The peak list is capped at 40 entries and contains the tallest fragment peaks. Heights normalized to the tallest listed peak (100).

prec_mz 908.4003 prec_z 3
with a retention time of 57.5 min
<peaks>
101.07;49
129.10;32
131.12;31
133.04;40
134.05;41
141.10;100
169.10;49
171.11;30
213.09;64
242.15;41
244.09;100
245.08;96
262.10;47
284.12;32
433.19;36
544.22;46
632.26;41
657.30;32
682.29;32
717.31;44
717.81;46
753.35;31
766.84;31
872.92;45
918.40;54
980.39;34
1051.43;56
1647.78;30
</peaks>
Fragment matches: 134.05 y1 +D, 262.10 y2 +Q, 918.40 y8, 169.10 b2 +AP, 284.12 b3 +D, 433.19 b9^2, 1051.43 b11 +AD, 632.26 b13^2 +PD, 717.31 b15^2 +LG, 766.84 b16^2 +V, 244.09 y2-18, 245.08 y2-17, 141.10 a2, 171.11 internal LG, 213.09 internal PD, 242.15 internal QL, 544.22 internal PTGC[+57.0215]Q, 657.30 internal PTGC[+57.0215]QL, 101.07 immonium Q, 133.04 immonium C(cam), 717.81 b15^2 13C
Peptide: APDAGGC[+57.0215]VHADPDLGVLC[+57.0215]PTGC[+57.0215]QLQD
ID confidence: 90%
Modifications: carbamidomethylation on C7, carbamidomethylation on C18 and carbamidomethylation on C22
Formula: C111H175N33O41S3
Monoisotopic mass: 2722.1785 Da
Error: +0.2 ppm
Cleavages seen: 10 of 25
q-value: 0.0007
Protein match: Fibrinogen beta chain (FGB, F6PH38)
Protein positions: 93-118
Taxon: Equus caballus
Precursor neutral mass: 2722.179 Da
Residues whose order the peaks leave open: A1-P2, A4-H9, A10-D11, P12-D13, L14-G15, L17-C18, P19-L24

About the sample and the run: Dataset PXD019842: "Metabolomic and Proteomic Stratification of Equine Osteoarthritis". This sample is of Equus caballus origin. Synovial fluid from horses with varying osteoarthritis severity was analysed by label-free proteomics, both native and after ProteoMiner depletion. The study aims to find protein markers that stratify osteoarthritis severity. The sample: material: synovial fluid; extract: ProteoMiner depleted. Protease for the digest: trypsin. Spectra from Q Exactive.